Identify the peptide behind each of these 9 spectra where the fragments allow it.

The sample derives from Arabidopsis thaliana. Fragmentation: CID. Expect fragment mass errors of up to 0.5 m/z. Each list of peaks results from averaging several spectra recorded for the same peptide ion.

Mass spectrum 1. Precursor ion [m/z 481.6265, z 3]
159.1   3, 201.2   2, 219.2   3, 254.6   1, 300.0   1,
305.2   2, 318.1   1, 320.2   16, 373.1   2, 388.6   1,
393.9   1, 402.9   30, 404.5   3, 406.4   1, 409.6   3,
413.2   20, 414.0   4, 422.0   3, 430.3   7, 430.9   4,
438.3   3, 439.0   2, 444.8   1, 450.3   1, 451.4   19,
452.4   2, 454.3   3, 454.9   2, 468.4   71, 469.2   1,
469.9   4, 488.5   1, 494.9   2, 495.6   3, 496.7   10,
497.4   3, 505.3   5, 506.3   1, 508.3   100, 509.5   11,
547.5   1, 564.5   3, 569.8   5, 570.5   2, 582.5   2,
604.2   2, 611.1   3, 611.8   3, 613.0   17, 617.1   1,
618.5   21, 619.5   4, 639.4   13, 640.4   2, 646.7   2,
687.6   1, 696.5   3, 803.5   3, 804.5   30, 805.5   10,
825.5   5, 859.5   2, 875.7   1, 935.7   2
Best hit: [iTRAQ8plex]-TVIWMGK[iTRAQ8plex] (confidence 0.99)
PTMs: an iTRAQ 8-plex tag on the N-terminus and an iTRAQ 8-plex tag on K7 | Chemical formula: C53[13C]14H111N15[15N]2O15S | Taxon: Arabidopsis thaliana
Annotation: {"159.1": "W immonium", "320.2": "y3 2+", "402.9": "b4 2+", "413.2": "y4 2+", "451.4": "y1", "452.4": "y1 iso1", "468.4": "b5 2+", "469.9": "y5 2+", "496.7": "b6 2+", "505.3": "b2", "506.3": "b2 iso1", "508.3": "y2", "509.5": "y2 iso1", "618.5": "b3", "619.5": "b3 iso1", "639.4": "y3", "640.4": "y3 iso1", "804.5": "b4", "805.5": "b4 iso1", "825.5": "y4", "935.7": "b5"}

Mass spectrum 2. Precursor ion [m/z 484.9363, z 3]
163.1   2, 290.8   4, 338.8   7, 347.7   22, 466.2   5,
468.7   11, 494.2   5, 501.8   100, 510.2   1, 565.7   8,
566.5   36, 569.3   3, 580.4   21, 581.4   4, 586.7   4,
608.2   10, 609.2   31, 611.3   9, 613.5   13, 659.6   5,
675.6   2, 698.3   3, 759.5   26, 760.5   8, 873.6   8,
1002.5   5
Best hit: [iTRAQ8plex]-SGYFNEK[iTRAQ8plex] (confidence 0.90)
PTMs: an iTRAQ 8-plex tag on the N-terminus and an iTRAQ 8-plex tag on K7 | Chemical formula: C52[13C]14H101N15[15N]2O19
Annotation: {"290.8": "y2 2+", "347.7": "y3 2+", "501.8": "b6 2+", "580.4": "y2", "581.4": "y2 iso1", "759.5": "b4", "760.5": "b4 iso1", "873.6": "b5", "1002.5": "b6"}

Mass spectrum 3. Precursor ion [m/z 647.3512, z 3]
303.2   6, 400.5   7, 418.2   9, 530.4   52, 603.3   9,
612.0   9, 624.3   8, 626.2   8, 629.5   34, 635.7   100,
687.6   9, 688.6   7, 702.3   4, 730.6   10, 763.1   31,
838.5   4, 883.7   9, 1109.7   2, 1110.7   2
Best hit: [iTRAQ8plex]-DPSTLQYTTVINQR (confidence 0.90)
PTMs: an iTRAQ 8-plex tag on the N-terminus | Chemical formula: C77[13C]7H138N23[15N]O28
Annotation: {"303.2": "y2", "530.4": "y4", "629.5": "y5", "730.6": "y6", "883.7": "b13 2+", "1109.7": "b7"}

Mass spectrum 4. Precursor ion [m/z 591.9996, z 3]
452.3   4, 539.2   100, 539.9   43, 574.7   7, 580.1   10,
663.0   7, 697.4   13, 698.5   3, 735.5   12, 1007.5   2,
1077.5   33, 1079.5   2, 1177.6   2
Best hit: [iTRAQ8plex]-LSEEDQAVFK[iTRAQ8plex] (confidence 0.60)
Annotation: {"539.2": "b7 2+", "580.1": "b8-H2O 2+", "697.4": "y3", "698.5": "y3 iso1", "735.5": "a4", "1077.5": "b7"}

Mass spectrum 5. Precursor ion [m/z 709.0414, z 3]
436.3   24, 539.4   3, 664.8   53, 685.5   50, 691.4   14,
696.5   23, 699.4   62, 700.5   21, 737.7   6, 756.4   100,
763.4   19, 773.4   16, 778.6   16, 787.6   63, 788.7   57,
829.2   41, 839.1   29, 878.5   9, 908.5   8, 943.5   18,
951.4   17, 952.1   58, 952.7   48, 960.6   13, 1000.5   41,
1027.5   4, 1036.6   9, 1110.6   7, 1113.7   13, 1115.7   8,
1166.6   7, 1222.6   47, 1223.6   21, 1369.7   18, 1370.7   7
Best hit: [iTRAQ8plex]-MIVDEGSEGFGFTK[iTRAQ8plex] (confidence 0.99)
PTMs: an iTRAQ 8-plex tag on the N-terminus and an iTRAQ 8-plex tag on K14 | Chemical formula: C81[13C]14H149N21[15N]2O29S
Annotation: {"436.3": "b1", "685.5": "b10 2+", "699.4": "y3", "700.5": "y3 iso1", "756.4": "y4", "763.4": "b4", "778.6": "b12-H2O 2+", "787.6": "b12 2+", "829.2": "b13-H2O 2+", "943.5": "y6-NH3", "960.6": "y6", "1036.6": "b7", "1222.6": "b9", "1223.6": "b9 iso1", "1369.7": "b10", "1370.7": "b10 iso1"}

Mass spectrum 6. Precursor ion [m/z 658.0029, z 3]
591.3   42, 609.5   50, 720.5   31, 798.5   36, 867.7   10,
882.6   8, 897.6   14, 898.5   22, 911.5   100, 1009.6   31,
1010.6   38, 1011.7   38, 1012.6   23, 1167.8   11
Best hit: [iTRAQ8plex]-SSDGFLYC[Carbamidomethyl]EGTK[iTRAQ8plex] (confidence 0.90)
PTMs: an iTRAQ 8-plex tag on the N-terminus, carbamidomethylation on C8 and an iTRAQ 8-plex tag on K12 | Chemical formula: C72[13C]14H134N20[15N]2O28S
Annotation: {"609.5": "y3", "798.5": "b5", "898.5": "y5", "911.5": "b6"}

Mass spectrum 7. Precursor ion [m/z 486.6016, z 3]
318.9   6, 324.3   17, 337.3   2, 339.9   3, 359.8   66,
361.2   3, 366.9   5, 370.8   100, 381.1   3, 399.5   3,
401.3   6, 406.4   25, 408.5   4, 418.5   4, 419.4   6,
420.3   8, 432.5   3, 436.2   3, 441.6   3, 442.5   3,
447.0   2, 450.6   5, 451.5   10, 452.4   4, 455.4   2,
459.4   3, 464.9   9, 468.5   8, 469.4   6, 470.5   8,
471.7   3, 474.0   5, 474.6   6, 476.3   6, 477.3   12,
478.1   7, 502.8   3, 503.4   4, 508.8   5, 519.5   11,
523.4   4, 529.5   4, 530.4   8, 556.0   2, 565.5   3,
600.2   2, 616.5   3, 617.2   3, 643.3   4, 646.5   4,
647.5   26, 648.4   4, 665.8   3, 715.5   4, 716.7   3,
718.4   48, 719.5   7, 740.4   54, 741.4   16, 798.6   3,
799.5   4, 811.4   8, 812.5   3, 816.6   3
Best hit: [iTRAQ8plex]-DVQAPIEPER (confidence 0.99)
PTMs: an iTRAQ 8-plex tag on the N-terminus | Chemical formula: C56[13C]7H104N17[15N]O21 | Taxon: Arabidopsis thaliana
Annotation: {"324.3": "b3 2+", "359.8": "b4 2+", "370.8": "y6 2+", "401.3": "y3", "406.4": "y7 2+", "420.3": "b1", "464.9": "b6 2+", "530.4": "y4", "643.3": "y5", "647.5": "b3", "648.4": "b3 iso1", "718.4": "b4", "719.5": "b4 iso1", "740.4": "y6", "741.4": "y6 iso1", "811.4": "y7", "812.5": "y7 iso1"}

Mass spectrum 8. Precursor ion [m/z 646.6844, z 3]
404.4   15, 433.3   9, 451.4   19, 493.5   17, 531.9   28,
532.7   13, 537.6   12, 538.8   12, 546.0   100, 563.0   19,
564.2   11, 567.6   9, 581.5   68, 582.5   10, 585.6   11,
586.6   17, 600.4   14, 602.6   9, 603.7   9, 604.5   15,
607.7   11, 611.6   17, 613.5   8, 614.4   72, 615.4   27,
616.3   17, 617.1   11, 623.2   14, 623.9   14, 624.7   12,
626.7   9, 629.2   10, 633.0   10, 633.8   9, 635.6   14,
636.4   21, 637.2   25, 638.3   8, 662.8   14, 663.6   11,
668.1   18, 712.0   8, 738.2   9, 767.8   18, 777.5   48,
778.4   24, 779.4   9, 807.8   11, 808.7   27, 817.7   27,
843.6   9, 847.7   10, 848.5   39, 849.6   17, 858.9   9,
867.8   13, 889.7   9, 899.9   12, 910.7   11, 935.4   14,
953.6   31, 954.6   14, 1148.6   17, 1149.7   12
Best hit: [iTRAQ8plex]-VSIYGEHAYPATVAR (confidence 0.99)
PTMs: an iTRAQ 8-plex tag on the N-terminus | Chemical formula: C81[13C]7H136N23[15N]O25 | Taxon: Arabidopsis thaliana
Annotation: {"404.4": "b1", "493.5": "y9 2+", "546.0": "b7 2+", "581.5": "b8 2+", "586.6": "y11 2+", "604.5": "b3", "614.4": "y6", "615.4": "y6 iso1", "668.1": "y12 2+", "777.5": "y7", "778.4": "y7 iso1", "848.5": "y8", "849.6": "y8 iso1", "953.6": "b6", "954.6": "b6 iso1"}

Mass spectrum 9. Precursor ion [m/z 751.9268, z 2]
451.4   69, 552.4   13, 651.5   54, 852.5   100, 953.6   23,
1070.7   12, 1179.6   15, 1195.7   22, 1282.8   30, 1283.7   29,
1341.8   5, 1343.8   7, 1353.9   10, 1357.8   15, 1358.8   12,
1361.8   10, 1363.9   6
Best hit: [iTRAQ8plex]-FVWDEAK[iTRAQ8plex] (confidence 0.75)
Annotation: {"451.4": "y1", "651.5": "y3", "852.5": "b4", "953.6": "a5"}